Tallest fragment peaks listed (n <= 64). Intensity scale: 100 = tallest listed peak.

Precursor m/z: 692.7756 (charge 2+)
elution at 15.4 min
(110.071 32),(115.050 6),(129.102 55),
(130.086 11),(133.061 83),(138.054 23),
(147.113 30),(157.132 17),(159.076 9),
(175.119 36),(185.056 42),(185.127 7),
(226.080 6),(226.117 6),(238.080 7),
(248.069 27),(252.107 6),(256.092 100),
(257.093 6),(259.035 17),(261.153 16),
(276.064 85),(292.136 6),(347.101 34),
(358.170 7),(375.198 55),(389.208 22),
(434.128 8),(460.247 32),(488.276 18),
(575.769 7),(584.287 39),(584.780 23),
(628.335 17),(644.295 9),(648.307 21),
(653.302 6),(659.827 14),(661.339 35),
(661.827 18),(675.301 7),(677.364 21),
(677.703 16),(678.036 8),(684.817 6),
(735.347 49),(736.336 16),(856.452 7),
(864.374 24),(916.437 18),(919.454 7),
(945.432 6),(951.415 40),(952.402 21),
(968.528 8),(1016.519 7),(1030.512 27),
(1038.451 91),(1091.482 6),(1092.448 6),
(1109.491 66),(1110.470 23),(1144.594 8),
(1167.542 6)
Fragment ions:
- y1-H2O, 129.102
- y1-NH3, 130.086
- y1, 147.113
- a2, 248.069
- y2, 261.153
- b2, 276.064
- b3, 347.101
- y3-NH3, 358.170
- y3, 375.198
- b4, 434.128
- y4, 488.276
- y5, 648.307
- y6, 735.347
- y7, 864.374
- y8, 951.415
- y9, 1038.451
- y10-H2O, 1091.482
- y10-NH3, 1092.448
- y10, 1109.491
Rank 1: DC(cam)ASSESC(cam)INNK (confidence 99%)
PTMs: carbamidomethylation on C2 and carbamidomethylation on C8; Elemental formula: C51H85N17O24S2; Monoisotopic mass: 1383.5395 Da; Precursor error: -2.0 ppm; Explained intensity: 43%; From protein: Dumpy (A0A7M7QVF9); Residues: 1588-1599; Species: Nasonia vitripennis

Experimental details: The sample material stems from Nasonia vitripennis. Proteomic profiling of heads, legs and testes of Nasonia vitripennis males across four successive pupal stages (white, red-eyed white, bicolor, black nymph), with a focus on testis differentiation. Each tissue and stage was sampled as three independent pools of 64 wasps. Enzyme: trypsin. Instrument: Q Exactive HF.